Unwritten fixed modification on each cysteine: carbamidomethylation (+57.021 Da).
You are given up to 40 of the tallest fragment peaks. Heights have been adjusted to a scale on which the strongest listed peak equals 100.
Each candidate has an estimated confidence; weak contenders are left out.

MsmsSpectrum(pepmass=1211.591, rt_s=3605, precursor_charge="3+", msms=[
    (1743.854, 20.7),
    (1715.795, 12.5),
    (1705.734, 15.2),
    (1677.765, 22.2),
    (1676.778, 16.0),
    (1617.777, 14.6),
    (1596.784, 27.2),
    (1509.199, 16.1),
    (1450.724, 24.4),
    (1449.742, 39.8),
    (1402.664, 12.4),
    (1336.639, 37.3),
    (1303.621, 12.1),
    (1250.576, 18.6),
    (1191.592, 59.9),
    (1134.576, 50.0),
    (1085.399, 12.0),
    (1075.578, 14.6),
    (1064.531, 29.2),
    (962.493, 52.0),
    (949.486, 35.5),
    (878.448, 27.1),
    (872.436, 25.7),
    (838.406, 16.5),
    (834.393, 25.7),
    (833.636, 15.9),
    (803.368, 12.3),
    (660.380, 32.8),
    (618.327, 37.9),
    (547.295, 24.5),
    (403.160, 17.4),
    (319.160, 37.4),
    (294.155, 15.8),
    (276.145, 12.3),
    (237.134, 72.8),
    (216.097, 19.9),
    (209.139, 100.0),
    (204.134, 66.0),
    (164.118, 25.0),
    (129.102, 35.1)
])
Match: HVGPGVLSMANAGPNTNGSQFFICTIKTDWLDGK (confident)
Calculated mass: 3631.7552 Da
Matched intensity: 81%
Backbone bonds with an ion: 21 of 33
From protein: Peptidyl-prolyl cis-trans isomerase F, mitochondrial (PPIF, P30405)
Protein's organism: Homo sapiens
Observed mass: 3631.751 Da
Fragment matches:
y2	204.134
y3	319.160
y5	618.327
y7	834.393
y8	962.493
y9	1075.578
y11	1336.639
y12	1449.742
y13	1596.784
y14	1743.854
y14++	872.436
b2	237.134
b3	294.155
b6	547.295
b7	660.380
b9	878.448
b10	949.486
b12	1134.576
b13	1191.592
b15	1402.664
b17	1617.777
b28++	1450.724
y1-H2O	129.102
b3-H2O	276.145
a2	209.139
int NT	216.097
int TDW	403.160

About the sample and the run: The sample originates from Homo sapiens. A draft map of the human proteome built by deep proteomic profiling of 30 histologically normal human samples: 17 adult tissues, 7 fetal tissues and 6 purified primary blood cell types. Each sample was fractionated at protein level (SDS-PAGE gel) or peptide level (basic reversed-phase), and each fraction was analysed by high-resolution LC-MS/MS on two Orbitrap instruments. Recorded for this sample: clinical group: histologically normal; time: fetal; material: testis; extract: basic reversed-phase peptide fractionation; method: basic reversed-phase fractionation, LTQ Orbitrap Elite; fraction: 02. Protein digestion was performed with trypsin. The experiment used HCD for fragmentation.